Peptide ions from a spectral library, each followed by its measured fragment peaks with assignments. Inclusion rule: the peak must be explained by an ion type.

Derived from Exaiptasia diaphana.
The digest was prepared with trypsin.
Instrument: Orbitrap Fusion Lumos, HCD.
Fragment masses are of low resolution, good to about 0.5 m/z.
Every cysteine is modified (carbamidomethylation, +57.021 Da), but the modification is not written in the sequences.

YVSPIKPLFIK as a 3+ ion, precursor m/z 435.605
407.32   20 y3
478.69   100 y8++
521.85   56 y9++
617.38   63 y5
618.37   30 y5 13C
745.40   35 y6
746.40   20 y6 13C
858.46   20 y7
Confidence: confident

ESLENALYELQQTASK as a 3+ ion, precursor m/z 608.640
129.11   31 y1-H2O
136.04   100 imm Y
147.06   22 y1
234.13   28 y2
406.20   33 y4
516.20   20 y5-H2O or b9-H2O++
517.19   23 y5-NH3
534.24   41 y5
573.14   22 b5
591.24   46 y10++
626.20   55 y11++ or b6-H2O
644.25   46 b6
662.22   56 y6
663.29   31 y6 13C
757.23   20 b7
775.31   63 y7
776.33   31 y7 13C
904.34   50 y8
905.32   31 y8 13C
1067.42   48 y9
1068.42   29 y9 13C
Confidence: confident